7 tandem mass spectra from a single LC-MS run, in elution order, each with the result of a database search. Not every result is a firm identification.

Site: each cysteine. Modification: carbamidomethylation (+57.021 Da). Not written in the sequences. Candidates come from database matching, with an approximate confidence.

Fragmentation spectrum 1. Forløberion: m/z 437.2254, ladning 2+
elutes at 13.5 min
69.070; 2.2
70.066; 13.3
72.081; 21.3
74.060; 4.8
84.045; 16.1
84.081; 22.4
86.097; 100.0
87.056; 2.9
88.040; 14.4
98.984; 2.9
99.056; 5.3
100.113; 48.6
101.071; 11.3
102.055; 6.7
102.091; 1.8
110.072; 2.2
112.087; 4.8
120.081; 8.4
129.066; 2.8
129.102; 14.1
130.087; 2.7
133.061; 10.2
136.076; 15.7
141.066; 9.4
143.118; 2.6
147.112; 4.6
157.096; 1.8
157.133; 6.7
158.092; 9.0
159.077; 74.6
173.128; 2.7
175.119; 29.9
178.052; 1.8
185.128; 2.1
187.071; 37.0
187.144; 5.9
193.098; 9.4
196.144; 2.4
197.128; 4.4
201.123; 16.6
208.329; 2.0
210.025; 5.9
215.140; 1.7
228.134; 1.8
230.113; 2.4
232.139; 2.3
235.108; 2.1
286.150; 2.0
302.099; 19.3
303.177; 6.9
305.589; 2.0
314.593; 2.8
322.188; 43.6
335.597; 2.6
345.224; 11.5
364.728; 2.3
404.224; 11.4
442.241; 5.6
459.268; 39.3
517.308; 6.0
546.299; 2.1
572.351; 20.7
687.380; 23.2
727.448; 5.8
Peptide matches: unidentified

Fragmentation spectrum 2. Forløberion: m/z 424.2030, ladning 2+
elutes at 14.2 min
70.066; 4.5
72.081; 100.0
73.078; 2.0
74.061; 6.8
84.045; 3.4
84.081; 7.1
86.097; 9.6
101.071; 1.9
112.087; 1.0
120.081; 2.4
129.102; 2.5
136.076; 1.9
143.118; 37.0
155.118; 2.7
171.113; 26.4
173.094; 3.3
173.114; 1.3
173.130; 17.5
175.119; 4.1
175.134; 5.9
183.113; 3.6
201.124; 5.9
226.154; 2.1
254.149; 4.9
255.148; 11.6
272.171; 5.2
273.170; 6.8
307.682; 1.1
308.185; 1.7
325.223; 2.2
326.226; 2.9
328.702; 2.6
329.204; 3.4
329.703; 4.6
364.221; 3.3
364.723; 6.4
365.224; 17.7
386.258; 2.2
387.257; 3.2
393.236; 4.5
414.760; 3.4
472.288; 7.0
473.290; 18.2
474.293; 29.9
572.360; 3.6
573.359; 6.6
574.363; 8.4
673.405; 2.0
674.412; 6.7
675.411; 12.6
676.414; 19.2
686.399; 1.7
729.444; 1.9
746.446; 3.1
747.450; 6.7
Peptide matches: none found

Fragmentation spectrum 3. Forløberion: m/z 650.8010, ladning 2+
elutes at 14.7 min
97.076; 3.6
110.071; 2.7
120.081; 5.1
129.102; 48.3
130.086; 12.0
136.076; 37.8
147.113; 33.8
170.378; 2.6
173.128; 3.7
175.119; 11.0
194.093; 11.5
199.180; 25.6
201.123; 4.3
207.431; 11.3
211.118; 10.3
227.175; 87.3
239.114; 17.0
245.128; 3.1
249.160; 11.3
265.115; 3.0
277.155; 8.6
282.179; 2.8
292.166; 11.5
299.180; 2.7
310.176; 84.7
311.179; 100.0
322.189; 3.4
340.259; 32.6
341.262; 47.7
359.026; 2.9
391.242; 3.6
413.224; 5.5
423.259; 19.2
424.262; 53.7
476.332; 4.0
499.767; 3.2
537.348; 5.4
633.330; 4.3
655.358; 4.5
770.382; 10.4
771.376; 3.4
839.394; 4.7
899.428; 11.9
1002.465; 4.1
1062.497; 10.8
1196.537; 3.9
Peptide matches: unassigned

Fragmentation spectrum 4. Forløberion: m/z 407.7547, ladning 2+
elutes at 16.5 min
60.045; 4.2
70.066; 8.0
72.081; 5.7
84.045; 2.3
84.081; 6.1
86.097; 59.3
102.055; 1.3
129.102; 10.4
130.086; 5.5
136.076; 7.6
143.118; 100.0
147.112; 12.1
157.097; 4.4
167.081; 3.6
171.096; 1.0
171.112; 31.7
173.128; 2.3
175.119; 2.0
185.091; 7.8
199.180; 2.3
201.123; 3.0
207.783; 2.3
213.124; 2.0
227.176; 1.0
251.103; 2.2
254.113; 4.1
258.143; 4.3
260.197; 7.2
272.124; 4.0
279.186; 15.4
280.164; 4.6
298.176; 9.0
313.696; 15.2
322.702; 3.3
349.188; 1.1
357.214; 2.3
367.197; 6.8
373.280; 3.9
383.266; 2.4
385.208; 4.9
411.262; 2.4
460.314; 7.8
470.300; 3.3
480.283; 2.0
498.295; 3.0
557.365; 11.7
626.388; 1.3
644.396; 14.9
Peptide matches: {"GLSPSLLK": "highly likely, 90%"}
Monoisotopic mass: 813.4960 Da; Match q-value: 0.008; Source protein: Mitochondrial thiamine pyrophosphate carrier (SLC25A19, Q9HC21); Residues: 284-291; Species: Homo sapiens
Peak labels:
60.045; 4.2 imm(S)
70.066; 8.0 imm(P)
72.081; 5.7 unknown
84.045; 2.3 unknown
84.081; 6.1 imm(K-NH3)
86.097; 59.3 imm(L/I)
102.055; 1.3 unknown
129.102; 10.4 y1-H2O
130.086; 5.5 y1-NH3
136.076; 7.6 unknown
143.118; 100.0 a2
147.112; 12.1 y1
157.097; 4.4 internal SP-CO
167.081; 3.6 internal SP-H2O
171.096; 1.0 unknown
171.112; 31.7 b2
173.128; 2.3 internal LS-CO
175.119; 2.0 unknown
185.091; 7.8 internal SP
199.180; 2.3 internal LL-CO
201.123; 3.0 internal LS
207.783; 2.3 unknown
213.124; 2.0 unknown
227.176; 1.0 internal LL
251.103; 2.2 unknown
254.113; 4.1 internal SPS-H2O
258.143; 4.3 b3
260.197; 7.2 y2
272.124; 4.0 internal SPS
279.186; 15.4 y5++
280.164; 4.6 internal LSP-H2O
298.176; 9.0 internal LSP
313.696; 15.2 y6-H2O++
322.702; 3.3 y6++
349.188; 1.1 unknown
357.214; 2.3 unknown
367.197; 6.8 unknown
373.280; 3.9 y3
383.266; 2.4 unknown
385.208; 4.9 internal LSPS
411.262; 2.4 internal PSLL
460.314; 7.8 y4
470.300; 3.3 unknown
480.283; 2.0 unknown
498.295; 3.0 unknown
557.365; 11.7 y5
626.388; 1.3 y6-H2O
644.396; 14.9 y6

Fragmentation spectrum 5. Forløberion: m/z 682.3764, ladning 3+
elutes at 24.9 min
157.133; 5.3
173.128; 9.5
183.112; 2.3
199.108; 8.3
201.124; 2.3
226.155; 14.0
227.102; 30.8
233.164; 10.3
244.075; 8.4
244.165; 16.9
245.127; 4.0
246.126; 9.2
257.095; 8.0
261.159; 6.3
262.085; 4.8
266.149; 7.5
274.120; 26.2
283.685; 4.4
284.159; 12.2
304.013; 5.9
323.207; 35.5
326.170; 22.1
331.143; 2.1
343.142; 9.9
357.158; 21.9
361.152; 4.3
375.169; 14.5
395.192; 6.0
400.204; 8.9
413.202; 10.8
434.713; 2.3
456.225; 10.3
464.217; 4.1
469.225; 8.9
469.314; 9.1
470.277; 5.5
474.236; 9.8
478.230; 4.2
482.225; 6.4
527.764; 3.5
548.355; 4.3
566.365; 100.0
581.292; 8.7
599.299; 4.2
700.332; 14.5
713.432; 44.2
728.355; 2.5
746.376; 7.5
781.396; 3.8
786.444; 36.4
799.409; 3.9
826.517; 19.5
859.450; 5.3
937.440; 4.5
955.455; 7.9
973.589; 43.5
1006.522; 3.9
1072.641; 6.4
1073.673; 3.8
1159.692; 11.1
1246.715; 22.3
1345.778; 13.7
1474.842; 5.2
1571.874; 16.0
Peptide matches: not identified

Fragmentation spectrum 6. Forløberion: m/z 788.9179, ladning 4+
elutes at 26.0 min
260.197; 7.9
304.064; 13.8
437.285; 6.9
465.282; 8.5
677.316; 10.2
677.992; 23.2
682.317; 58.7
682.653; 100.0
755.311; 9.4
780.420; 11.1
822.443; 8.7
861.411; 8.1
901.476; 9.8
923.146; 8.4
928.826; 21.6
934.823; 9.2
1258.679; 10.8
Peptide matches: not identified

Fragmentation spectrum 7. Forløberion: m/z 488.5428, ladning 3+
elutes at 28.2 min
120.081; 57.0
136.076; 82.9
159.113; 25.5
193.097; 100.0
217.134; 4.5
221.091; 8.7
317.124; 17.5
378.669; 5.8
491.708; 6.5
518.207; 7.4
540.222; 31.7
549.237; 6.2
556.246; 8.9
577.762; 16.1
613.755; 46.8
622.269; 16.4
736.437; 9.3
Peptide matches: none found

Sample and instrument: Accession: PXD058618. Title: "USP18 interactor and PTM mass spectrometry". Species: Homo sapiens. The study asks which features make USP18 specific for deconjugating ISG15, by comparison with its inactive paralog USP41. For mass spectrometry, USP18 was expressed in HEK293T cells, pulled down by FLAG immunoprecipitation (with FLAG-tagged ISG15), and the USP18 gel band was analysed for interactors and post-translational modifications against a control pulldown. HEK293T cells transfected with USP18 ± 6HF-ISG15; anti-FLAG IP, SDS-PAGE, USP18 band excised, in-gel trypsin digest, C18 desalting; Easy nLC 1200, EasySpray C18 45 min gradient, Q Exactive HF DDA top15 HCD. Recorded for this sample: strain: HEK293T; material: cells (immunoprecipitate gel band); extract: anti-FLAG immunoprecipitation. Peptides were produced with trypsin as the protease. For these measurements the instrument was Q Exactive HF and fragmentation was done by HCD.